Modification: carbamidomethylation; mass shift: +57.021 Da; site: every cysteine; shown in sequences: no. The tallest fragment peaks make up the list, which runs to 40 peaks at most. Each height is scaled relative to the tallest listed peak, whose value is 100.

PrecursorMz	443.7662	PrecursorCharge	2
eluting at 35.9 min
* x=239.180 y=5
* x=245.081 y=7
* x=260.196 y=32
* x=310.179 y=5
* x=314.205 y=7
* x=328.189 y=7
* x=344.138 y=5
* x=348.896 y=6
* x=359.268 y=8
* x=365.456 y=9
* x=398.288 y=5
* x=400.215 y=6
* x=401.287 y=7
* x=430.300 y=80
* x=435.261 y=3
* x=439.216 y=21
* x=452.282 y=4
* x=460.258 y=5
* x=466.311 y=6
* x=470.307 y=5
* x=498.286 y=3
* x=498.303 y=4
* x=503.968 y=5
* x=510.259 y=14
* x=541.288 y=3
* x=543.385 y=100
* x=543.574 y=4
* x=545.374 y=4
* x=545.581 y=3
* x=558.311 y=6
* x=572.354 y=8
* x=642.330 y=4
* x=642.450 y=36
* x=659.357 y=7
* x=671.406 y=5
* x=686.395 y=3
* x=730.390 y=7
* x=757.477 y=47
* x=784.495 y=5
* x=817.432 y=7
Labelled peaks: y2 at 260.20; y3 at 359.27; y4 at 430.30; y5 at 543.39; y6 at 642.45; y7 at 757.48; b2 at 245.08; b3 at 344.14; b4-H2O at 439.22; b5-H2O at 510.26; parent-NH3 2+ at 435.26
Proposed sequence: EDVLAVLK (confidence 0.99)
Calculated monoisotopic mass: 885.5171 Da
Mass error: +0.8 ppm
Bond coverage: 6 of 7
From protein: DNA-directed RNA polymerase subunit beta (rpoB, B8GZW7)
Neutral mass: 885.518 Da

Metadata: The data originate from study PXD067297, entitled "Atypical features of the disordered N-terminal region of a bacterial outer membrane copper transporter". Source species: Caulobacter vibrioides NA1000. Conditions of this sample: strain: NA1000; medium: PYE. The protease here was trypsin. Spectrometer: timsTOF Pro.